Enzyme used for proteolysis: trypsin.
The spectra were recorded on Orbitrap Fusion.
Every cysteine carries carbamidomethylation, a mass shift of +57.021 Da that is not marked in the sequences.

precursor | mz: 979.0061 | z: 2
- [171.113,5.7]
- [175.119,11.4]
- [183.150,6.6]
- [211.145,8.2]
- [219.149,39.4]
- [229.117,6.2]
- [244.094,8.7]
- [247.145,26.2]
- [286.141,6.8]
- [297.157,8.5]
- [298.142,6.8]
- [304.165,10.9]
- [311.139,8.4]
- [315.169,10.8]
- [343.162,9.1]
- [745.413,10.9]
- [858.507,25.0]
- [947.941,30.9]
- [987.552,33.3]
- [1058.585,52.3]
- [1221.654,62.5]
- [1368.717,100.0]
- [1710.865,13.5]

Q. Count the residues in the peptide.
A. Residues: 17.

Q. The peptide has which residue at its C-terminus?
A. R, that is, arginine.

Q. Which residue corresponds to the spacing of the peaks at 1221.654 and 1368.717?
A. The difference is 147.063, which corresponds to phenylalanine (F), residue mass 147.068.

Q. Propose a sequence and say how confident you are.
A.
* FVADGVFYAELNELLTR (0.99)

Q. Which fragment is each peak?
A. y11+ at 1368.717, y10+ at 1221.654, y9+ at 1058.585, a2+ at 219.149, y8+ at 987.552, b2+ at 247.145, y7+ at 858.507, y15+ at 1710.865, y1+ at 175.119, int. GVF at 304.165, y6+ at 745.413, int. VADG at 343.162, int. NE at 244.094, int. FY at 311.139, int. VAD at 286.141, int. VA at 171.113

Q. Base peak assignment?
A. The annotation at m/z 1368.717 is y11+, which stands for the last 11 residues (FYAELNELLTR), charge 1+.